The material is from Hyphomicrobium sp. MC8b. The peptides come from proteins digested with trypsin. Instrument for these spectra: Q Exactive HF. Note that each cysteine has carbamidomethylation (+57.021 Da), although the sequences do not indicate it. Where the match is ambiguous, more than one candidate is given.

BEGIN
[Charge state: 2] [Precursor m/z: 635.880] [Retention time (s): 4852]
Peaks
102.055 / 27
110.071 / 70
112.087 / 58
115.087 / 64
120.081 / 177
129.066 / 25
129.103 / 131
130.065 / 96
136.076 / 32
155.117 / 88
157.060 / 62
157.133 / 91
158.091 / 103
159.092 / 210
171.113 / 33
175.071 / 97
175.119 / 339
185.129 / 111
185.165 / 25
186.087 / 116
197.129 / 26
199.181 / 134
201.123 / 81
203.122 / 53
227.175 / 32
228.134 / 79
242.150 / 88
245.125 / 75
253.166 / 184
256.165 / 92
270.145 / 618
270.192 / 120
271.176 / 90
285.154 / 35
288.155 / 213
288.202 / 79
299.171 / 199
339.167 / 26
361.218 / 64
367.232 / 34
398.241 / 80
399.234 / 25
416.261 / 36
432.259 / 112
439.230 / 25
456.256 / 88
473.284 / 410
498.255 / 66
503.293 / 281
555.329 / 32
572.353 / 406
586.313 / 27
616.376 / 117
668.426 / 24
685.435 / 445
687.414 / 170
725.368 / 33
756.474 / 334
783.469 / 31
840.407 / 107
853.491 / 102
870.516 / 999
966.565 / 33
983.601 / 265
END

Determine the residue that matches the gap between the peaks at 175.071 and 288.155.
Peak-to-peak difference 113.084; matches leucine or isoleucine (L/I), residue mass 113.084.

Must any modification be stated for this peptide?
No, none to report.

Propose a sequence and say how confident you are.
SSLINALVGQLR (99%)

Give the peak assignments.
175.119 -> y1, 288.202 -> y2, 416.261 -> y3, 473.284 -> y4, 572.353 -> y5, 685.435 -> y6, 756.474 -> y7, 870.516 -> y8, 983.601 -> y9, 175.071 -> b2, 288.155 -> b3, 586.313 -> b6, 158.091 -> y1-NH3, 270.192 -> y2-H2O, 271.176 -> y2-NH3, 399.234 -> y3-NH3, 456.256 -> y4-NH3, 555.329 -> y5-NH3, 853.491 -> y8-NH3, 966.565 -> y9-NH3, 157.060 -> b2-H2O, 270.145 -> b3-H2O, 498.255 -> b5-NH3, 157.133 -> int(AL-CO), 185.129 -> int(AL), 186.087 -> int(NA), 199.181 -> int(LI-CO), 201.123 -> int(SL), 227.175 -> int(LI), 228.134 -> int(IN), 242.150 -> int(QL), 285.154 -> int(VGQ), 299.171 -> int(INA), 398.241 -> int(NALV), 112.087 -> imm R-NH3

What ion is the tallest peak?
The peak at m/z 870.516 is the ion y8, which here means the last 8 residues (NALVGQLR), charge 1+.

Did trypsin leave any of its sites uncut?
Zero.

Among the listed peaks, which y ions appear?
y1, y2, y3, y4, y5, y6, y7, y8 and y9.

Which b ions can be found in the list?
b2, b3 and b6.